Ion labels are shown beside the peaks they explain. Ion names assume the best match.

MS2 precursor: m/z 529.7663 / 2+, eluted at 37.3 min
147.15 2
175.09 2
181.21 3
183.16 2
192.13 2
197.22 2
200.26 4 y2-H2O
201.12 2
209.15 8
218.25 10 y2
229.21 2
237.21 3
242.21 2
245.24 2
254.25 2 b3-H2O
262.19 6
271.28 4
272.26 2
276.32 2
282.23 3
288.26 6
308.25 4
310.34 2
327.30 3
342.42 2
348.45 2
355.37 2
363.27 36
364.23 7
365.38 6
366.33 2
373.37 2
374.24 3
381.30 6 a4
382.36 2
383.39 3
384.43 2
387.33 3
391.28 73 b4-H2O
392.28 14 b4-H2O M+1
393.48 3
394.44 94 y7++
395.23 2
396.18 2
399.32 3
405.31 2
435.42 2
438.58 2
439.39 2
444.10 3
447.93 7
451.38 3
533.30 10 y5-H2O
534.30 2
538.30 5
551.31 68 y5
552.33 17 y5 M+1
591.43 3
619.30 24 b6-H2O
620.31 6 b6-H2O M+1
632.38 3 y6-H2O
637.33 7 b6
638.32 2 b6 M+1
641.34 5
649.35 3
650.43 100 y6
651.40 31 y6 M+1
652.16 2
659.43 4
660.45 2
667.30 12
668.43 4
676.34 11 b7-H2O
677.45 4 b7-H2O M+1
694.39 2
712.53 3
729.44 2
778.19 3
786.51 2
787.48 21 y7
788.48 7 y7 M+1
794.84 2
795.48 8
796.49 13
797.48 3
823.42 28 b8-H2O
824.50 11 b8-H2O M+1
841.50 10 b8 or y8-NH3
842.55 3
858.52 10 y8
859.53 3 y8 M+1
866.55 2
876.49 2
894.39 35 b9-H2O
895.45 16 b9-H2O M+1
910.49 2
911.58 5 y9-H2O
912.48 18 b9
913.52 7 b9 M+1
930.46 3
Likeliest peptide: EAAHVEGFAK (prob. 99%)
PTMs: none | Formula: C47H71N13O15 | Calculated monoisotopic mass: 1057.5193 Da | Precursor mass error: -1.1 ppm | Bond coverage: 7 of 9 | Species: Bdellovibrio bacteriovorus | Observed mass: 1057.518 Da | Order taken from the database: E1-A2, G7-F8

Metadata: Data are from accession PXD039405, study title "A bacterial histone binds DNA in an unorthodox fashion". Sample conditions: organism: Bdellovibrio bacteriovorus; material: cells; extract: sucrose gradient top fraction (soluble cytosolic proteins); method: LTQ Orbitrap Velos, CID, 120 min stepped gradient. The digestion used trypsin. Fragmentation method: CID. Fragment masses are of low resolution, good to about 0.5 m/z.